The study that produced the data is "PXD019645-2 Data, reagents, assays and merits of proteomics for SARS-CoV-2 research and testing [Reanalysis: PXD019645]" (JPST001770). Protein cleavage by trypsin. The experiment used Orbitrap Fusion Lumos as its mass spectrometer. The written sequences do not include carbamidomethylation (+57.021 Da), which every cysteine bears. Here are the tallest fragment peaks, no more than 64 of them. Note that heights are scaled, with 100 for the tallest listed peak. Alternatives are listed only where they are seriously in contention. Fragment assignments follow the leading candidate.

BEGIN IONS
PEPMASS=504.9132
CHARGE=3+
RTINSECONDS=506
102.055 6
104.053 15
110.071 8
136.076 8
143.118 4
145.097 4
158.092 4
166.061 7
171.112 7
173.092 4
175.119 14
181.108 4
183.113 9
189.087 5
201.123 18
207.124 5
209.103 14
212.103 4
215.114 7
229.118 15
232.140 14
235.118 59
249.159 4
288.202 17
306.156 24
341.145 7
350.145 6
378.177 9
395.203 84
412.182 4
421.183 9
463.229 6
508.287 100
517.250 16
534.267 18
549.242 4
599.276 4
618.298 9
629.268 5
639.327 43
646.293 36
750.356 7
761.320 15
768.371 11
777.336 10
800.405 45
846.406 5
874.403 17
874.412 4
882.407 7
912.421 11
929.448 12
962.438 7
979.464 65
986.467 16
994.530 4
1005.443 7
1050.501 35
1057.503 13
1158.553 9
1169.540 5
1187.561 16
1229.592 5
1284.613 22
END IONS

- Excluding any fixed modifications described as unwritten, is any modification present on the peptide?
  None.

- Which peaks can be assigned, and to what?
  175.119 y1 | 232.140 y2 | 395.203 y3 | 508.287 y4 | 639.327 y5 | 768.371 y6 | 882.407 y7 | 979.464 y8 | 1050.501 y9 | 1187.561 y10 | 1284.613 y11 | 229.118 b2 | 463.229 b4 | 534.267 b5 | 874.403 b8 | 1005.443 b9 | 158.092 y1-NH3 | 215.114 y2-NH3 | 378.177 y3-NH3 | 750.356 y6-H2O | 962.438 y8-NH3 | 1169.540 y10-H2O | 201.123 a2 | 846.406 a8 | 181.108 int HA-CO | 207.124 int PH-CO | 209.103 int HA | 212.103 int PN | 235.118 int PH | 306.156 int PHA | 341.145 int PNE | 350.145 int DPH | 412.182 int APNE | 421.183 int DPHA | 517.250 int PHAPN | 646.293 int PHAPNE | 102.055 imm. E | 104.053 imm. M | 110.071 imm. H | 136.076 imm. Y

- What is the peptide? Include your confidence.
  IDPHAPNEMLYGR
Match probability: 99%

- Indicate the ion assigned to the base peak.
  That peak, m/z 508.287, is y4: the last 4 residues (LYGR), charge 1+.

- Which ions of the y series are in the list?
  y1, y2, y3, y4, y5, y6, y7, y8, y9, y10 and y11.

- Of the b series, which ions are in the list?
  b2, b4, b5, b8 and b9.

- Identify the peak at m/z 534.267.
  The ion observed at m/z 534.267 is b5. It represents the first 5 residues (IDPHA), charge 1+.